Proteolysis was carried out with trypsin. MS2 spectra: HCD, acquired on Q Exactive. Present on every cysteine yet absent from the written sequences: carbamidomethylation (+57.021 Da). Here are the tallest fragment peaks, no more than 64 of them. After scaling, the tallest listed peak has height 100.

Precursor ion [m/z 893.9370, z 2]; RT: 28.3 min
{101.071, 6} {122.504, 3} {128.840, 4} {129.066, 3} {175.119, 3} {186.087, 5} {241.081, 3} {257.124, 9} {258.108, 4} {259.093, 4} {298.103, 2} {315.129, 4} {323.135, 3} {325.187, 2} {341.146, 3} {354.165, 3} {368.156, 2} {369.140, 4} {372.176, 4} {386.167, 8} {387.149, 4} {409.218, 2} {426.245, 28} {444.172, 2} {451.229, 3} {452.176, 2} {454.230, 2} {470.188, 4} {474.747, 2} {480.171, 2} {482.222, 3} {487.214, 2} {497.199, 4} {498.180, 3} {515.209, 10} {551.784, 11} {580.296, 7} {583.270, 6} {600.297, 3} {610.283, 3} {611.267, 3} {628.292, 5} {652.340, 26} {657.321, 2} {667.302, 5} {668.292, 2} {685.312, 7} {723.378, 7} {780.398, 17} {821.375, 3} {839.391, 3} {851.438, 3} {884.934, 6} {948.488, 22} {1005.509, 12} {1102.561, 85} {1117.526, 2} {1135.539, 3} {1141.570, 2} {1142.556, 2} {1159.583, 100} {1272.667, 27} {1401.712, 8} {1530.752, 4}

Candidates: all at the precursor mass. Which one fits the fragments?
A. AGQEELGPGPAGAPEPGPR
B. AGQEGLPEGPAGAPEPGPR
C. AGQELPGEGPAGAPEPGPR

A

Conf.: very high
Ion assignments:
* 101.071 = a2+
* 129.066 = b2+
* 175.119 = y1+
* 186.087 = int. GQ
* 241.081 = int. EE-H2O
* 257.124 = b3+
* 258.108 = int. QE
* 259.093 = int. EE
* 315.129 = int. GQE
* 325.187 = int. LGPG
* 354.165 = int. EEL-H2O
* 368.156 = b4-H2O+
* 369.140 = b4-NH3+
* 372.176 = int. EEL
* 386.167 = b4+
* 387.149 = int. QEE
* 409.218 = y4-NH3+
* 426.245 = y4+
* 444.172 = int. GQEE
* 451.229 = int. PGPAGA
* 474.747 = y10++
* 487.214 = a5+
* 497.199 = b5-H2O+
* 498.180 = b5-NH3+
* 515.209 = b5+
* 551.784 = y12++
* 580.296 = y13++
* 600.297 = a6+
* 610.283 = b6-H2O+
* 611.267 = b6-NH3+
* 628.292 = b6+
* 652.340 = y6+
* 657.321 = a7+
* 667.302 = b7-H2O+
* 668.292 = b7-NH3+
* 685.312 = b7+
* 723.378 = y7+
* 780.398 = y8+
* 821.375 = b9-H2O+
* 839.391 = b9+
* 851.438 = y9+
* 884.934 = parent-H2O++
* 948.488 = y10+
* 1005.509 = y11+
* 1102.561 = y12+
* 1117.526 = b13-H2O+
* 1135.539 = b13+
* 1141.570 = y13-H2O+
* 1142.556 = y13-NH3+
* 1159.583 = y13+
* 1272.667 = y14+
* 1401.712 = y15+
* 1530.752 = y16+